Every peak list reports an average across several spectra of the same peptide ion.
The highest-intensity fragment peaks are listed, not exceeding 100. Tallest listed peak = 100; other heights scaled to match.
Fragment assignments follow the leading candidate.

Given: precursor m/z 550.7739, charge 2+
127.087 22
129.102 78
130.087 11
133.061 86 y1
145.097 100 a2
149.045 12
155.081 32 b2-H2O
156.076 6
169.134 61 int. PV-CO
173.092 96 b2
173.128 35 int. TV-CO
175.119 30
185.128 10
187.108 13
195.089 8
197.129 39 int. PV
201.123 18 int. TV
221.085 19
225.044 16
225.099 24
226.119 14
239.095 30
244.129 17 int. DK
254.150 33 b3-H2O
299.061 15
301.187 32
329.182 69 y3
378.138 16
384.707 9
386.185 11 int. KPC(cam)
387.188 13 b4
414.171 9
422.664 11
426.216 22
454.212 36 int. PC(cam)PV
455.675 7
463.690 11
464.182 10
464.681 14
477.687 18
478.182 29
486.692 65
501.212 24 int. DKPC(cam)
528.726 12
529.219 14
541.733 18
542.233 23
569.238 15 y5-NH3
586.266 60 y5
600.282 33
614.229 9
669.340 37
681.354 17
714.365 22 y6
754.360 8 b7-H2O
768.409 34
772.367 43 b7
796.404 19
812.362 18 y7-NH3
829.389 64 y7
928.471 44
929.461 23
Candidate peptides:
  ATVDKPC(cam)PVN: 99%
PTMs: carbamidomethylation on C7
Chemical formula: C46H77N13O16S
Intensity explained: 52%
From protein: Aldose 1-epimerase (galM, P0A9C3)
Order not shown by the fragments: A1-T2, P6-C7, P8-V9

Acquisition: The sample derives from Escherichia coli. Spectra were acquired by HCD fragmentation.